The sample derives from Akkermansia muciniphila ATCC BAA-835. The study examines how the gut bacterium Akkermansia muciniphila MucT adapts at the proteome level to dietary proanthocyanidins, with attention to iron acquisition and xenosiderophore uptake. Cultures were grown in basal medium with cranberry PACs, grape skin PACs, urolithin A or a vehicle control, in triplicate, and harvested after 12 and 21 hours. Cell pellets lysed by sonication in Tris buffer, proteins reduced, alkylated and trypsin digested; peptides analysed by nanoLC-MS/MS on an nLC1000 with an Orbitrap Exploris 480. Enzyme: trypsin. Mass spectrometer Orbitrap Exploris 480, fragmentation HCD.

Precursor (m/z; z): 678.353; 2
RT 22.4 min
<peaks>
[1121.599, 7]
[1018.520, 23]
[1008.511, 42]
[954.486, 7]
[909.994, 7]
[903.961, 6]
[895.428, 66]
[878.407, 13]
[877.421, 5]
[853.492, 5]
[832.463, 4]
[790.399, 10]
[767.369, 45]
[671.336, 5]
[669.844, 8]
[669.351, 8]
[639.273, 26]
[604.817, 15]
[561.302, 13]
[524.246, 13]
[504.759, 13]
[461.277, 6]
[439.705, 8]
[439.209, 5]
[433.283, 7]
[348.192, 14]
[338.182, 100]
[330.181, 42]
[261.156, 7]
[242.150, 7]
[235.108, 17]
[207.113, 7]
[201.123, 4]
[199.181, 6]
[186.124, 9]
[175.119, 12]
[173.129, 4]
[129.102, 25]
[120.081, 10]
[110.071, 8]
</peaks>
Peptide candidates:
1. FSIIQKDADYR, probability 0.99
PTMs: none
Formula: C61H94N16O19
Theoretical neutral mass: 1354.6881 Da
Explained intensity: 85%
Cleavages seen: 9 of 10
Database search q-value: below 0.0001
Protein: ErfK/YbiS/YcfS/YnhG family protein (Amuc_0515, B2UNY3)
Protein positions: 112-122
Species: Akkermansia muciniphila
Measured neutral mass: 1354.691 Da
Order not fixed by the main ion series: A8-D9
Fragment annotation: {"175.119": "y1 +R", "338.182": "y2 +Y", "524.246": "y4 +AD", "639.273": "y5 +D", "767.369": "y6 +K", "895.428": "y7 +Q", "1008.511": "y8 +I", "504.759": "y8^2", "1121.599": "y9 +I", "561.302": "y9^2", "604.817": "y10^2 +S", "235.108": "b2 +FS", "348.192": "b3 +I", "461.277": "b4 +I", "832.463": "b7 +QKD", "1018.520": "b9 +AD", "877.421": "y7-H2O", "878.407": "y7-NH3", "439.209": "y7-H2O^2", "439.705": "y7-NH3^2", "330.181": "b3-H2O", "207.113": "a2", "433.283": "a4", "669.351": "parent-H2O^2", "669.844": "parent-NH3^2", "173.129": "int. SI-CO", "201.123": "int. SI", "242.150": "int. IQ", "120.081": "immonium F"}